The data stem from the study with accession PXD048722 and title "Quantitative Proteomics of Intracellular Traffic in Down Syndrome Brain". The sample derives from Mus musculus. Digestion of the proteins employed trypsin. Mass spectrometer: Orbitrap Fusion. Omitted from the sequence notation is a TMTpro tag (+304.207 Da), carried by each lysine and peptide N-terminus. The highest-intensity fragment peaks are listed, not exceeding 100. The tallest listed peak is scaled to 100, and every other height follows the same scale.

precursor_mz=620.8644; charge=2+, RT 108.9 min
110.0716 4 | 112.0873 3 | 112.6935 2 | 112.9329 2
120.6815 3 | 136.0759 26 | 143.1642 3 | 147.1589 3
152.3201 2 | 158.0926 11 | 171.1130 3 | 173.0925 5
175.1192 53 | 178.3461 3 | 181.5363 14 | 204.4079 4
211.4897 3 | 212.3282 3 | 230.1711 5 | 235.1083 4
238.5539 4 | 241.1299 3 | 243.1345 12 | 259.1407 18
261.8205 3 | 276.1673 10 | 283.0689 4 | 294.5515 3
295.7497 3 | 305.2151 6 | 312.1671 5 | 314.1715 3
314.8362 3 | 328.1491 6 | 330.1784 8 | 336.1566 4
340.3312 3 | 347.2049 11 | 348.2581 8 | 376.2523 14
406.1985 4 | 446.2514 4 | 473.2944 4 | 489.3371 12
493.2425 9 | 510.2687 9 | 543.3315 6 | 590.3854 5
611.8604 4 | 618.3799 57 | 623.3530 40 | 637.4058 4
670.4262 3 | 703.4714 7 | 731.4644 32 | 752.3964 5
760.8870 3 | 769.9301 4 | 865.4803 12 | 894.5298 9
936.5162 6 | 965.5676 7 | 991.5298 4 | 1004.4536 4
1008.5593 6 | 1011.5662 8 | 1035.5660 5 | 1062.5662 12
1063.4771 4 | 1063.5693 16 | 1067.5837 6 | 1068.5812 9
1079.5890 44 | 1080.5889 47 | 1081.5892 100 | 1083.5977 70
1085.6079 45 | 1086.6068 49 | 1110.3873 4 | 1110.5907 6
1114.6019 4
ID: ALEIYATR - 99%
Formula: C50[13C]7H94N12[15N]2O16
Calculated monoisotopic mass: 1239.7148 Da
Matched intensity: 39%
Bond coverage: 7 of 7
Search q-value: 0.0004
Protein: Kinesin light chain 2 (Klc2, O88448)
Protein's organism: Mus musculus
Order not fixed by the main ion series: none
What each peak is: 112.0873: R-NH3 immonium, 136.0759: Y immonium, 158.0926: y1-NH3, 175.1192: y1, 259.1407: y2-NH3, 276.1673: y2, 305.2151: tag ion, 330.1784: y3-NH3, 336.1566: int(YAT), 347.2049: y3, 348.2581: a1, 376.2523: b1, 406.1985: int(EIY), 489.3371: b2, 493.2425: y4-NH3, 510.2687: y4, 590.3854: a3, 611.8604: p-H2O++, 618.3799: b3, 623.3530: y5, 703.4714: a4, 731.4644: b4, 752.3964: y6, 865.4803: y7, 894.5298: b5, 965.5676: b6